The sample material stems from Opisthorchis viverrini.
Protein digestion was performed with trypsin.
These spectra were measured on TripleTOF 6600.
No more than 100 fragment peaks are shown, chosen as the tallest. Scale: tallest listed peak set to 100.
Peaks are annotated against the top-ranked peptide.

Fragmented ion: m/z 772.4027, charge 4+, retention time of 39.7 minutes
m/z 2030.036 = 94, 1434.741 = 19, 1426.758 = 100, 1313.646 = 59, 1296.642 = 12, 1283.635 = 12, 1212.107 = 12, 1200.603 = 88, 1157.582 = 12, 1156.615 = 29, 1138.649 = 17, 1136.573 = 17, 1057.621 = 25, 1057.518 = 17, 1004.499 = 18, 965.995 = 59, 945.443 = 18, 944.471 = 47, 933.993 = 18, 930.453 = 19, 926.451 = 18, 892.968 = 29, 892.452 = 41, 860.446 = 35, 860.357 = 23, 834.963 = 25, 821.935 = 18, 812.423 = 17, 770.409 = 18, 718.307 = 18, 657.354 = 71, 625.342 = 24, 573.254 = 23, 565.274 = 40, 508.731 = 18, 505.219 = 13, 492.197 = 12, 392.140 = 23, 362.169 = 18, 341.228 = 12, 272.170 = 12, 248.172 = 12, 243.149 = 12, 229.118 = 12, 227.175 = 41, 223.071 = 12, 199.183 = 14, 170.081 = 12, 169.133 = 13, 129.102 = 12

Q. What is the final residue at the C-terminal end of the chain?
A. That is arginine (R).

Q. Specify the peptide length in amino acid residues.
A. 27 amino acid residues.

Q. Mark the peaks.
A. 860.36 is y7, 508.73 is y8 2+ +R, 565.27 is y9 2+ +L, 1200.60 is y10 +A, 1313.65 is y11 +L, 657.35 is y11 2+, 1426.76 is y12 +L, 770.41 is y13 2+ +L, 834.96 is y14 2+ +E, 892.45 is y15 2+ +D, 966.00 is y16 2+ +F, 2030.04 is y17 +V, 227.18 is b2 +LI, 944.47 is b9, 1057.52 is b10 +I, 1156.62 is b11 +V, 1296.64 is y11-NH3, 625.34 is y11-CH4SO 2+, 860.45 is y15-CH4SO 2+, 933.99 is y16-CH4SO 2+, 926.45 is b9-H2O, 1138.65 is b11-H2O, 821.94 is b15-H2O 2+, 199.18 is a2, 229.12 is int(ID), 341.23 is int(ALR), 362.17 is int(VFD), 392.14 is int(FDE), 505.22 is int(FDEL), 892.97 is y15 2+ 13C

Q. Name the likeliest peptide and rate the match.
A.
* LIDKDNSGTIVFDELLLALRPPM[+15.9949]SPC[+57.0215]R, high